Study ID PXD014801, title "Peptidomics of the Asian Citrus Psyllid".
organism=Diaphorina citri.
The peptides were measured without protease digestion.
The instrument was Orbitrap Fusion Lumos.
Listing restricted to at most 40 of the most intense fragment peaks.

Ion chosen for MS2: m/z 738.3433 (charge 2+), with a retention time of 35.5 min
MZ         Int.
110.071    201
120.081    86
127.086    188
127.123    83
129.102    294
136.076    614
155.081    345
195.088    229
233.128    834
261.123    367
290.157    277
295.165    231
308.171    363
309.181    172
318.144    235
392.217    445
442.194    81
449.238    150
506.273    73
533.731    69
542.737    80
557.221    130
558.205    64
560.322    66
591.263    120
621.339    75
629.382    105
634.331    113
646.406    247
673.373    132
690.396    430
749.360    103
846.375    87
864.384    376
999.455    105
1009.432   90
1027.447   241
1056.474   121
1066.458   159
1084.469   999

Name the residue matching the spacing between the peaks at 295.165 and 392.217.
Gap of 97.052 observed, consistent with residue mass 97.053 for proline (P).

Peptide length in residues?
A total of 13 residues.

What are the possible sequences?
HGLPTQDDYGPYL
Estimated confidence: 0.99
Could also be: none close

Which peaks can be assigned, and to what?
110.07 → immonium H
127.09 → GP-CO internal
136.08 → immonium Y
155.08 → GP internal
195.09 → b2
233.13 → PY-CO internal
261.12 → PY internal
290.16 → b3-H2O
295.17 → y2
308.17 → b3
318.14 → YGP internal
392.22 → y3
442.19 → PTQD internal
449.24 → y4
506.27 → b5
533.73 → b10-H2O 2+
542.74 → b10 2+
557.22 → PTQDD internal
591.26 → b11 2+
634.33 → b6
749.36 → b7
846.38 → b8-H2O
864.38 → b8
999.46 → a9
1009.43 → b9-H2O
1027.45 → b9
1056.47 → a10
1066.46 → b10-H2O
1084.47 → b10

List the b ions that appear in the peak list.
b2, b3, b5, b6, b7, b8, b9, b10 and b11.

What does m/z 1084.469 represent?
The peak at m/z 1084.469 is b10: the first 10 residues (HGLPTQDDYG), charge 1+.